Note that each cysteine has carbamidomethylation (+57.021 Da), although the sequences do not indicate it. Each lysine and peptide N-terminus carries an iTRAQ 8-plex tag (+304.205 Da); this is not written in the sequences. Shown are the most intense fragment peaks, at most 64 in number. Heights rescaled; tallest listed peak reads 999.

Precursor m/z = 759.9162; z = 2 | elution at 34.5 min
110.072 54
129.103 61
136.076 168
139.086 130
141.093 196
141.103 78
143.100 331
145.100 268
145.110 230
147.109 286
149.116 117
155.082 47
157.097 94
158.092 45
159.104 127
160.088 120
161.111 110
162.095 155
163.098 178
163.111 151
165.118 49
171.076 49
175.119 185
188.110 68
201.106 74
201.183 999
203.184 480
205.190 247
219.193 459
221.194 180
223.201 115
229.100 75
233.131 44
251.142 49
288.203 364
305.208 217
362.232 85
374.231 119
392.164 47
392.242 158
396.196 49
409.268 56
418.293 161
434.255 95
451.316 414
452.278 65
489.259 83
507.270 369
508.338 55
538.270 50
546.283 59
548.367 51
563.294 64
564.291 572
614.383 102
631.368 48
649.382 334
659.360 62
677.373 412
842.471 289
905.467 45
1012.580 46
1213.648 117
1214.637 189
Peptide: SDGIPMYK
ID confidence: probable, 90%
Alternative assignments: -
Modified residues: only the fixed ones; Elemental formula: C54[13C]14H111N15[15N]2O19S; Precursor mass error: -12.8 ppm; Bonds covered: 6 of 7; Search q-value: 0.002; Source protein: Testin (TES, Q9UGI8); Location: 81-88; Measured neutral mass: 1517.818 Da
Fragment assignments:
- 136.08: immonium Y
- 392.16: int(PMY)
- 392.24: b_1
- 451.32: y_1
- 489.26: b_2-H2O
- 507.27: b_2
- 546.28: b_3-H2O
- 564.29: b_3
- 614.38: y_2
- 649.38: a_4
- 659.36: b_4-H2O
- 677.37: b_4
- 842.47: y_4
- 905.47: b_6
- 1012.58: y_6

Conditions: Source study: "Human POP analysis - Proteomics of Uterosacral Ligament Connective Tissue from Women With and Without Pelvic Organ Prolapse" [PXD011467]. The analysed material came from Homo sapiens. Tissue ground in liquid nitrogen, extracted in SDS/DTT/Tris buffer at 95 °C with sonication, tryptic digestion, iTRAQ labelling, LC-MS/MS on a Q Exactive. Recorded for this sample: material: uterosacral ligament connective tissue. Proteins were digested with trypsin. Mass spectrometer: Q Exactive.